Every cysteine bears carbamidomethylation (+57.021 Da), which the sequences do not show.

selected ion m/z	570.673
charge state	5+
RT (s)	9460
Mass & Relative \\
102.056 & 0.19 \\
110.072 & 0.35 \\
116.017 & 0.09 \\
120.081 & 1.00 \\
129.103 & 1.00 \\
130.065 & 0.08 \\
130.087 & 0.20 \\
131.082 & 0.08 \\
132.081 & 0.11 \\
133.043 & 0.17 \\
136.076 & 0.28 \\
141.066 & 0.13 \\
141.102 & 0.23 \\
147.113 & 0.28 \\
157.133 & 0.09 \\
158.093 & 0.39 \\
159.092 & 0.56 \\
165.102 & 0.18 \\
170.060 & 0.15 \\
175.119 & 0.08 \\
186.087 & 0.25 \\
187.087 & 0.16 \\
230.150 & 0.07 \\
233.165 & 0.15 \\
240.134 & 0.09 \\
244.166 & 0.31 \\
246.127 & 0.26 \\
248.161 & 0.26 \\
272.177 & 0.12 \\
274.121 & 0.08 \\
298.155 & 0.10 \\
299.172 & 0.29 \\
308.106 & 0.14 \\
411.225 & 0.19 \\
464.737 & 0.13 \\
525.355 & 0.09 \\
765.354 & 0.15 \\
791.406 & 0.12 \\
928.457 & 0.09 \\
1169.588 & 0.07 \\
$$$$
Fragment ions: 147.113 (y_1 +K), 248.161 (y_2 +T), 411.225 (y_3 +Y), 791.406 (y_7), 928.457 (y_8 +H), 464.737 (y_8++), 765.354 (y_14++), 186.087 (b_2 +NA), 299.172 (b_3 +L), 129.103 (y_1-H2O), 130.087 (y_1-NH3), 230.150 (y_2-H2O), 158.093 (a_2), 246.127 (internal CL-CO), 274.121 (internal CL), 308.106 (internal FC), 102.056 (imm. E), 110.072 (imm. H), 120.081 (imm. F), 133.043 (imm. C(cam)), 136.076 (imm. Y), 159.092 (imm. W)
Leading candidate: NALFCLESAWKTAQEGDHGSHVYTK, probability 90%
PTMs: only the fixed ones | Formula: C125H185N35O40S | Calculated monoisotopic mass: 2848.3239 Da | Intensity explained: 73% | Backbone bonds with an ion: 8 of 24 | Neutral mass: 2848.329 Da | Order not shown by the fragments: N1-A2, F4-K11, T12-D17, G19-V22

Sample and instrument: The sample originates from Homo sapiens. Conditions of this sample: material: peripheral blood mononuclear cells; treatment: inflammatory stimulation; extract: cytoplasmic protein fraction; method: Q Exactive, shotgun LC-MS/MS. The digest was prepared with trypsin. Fragmentation technique: HCD.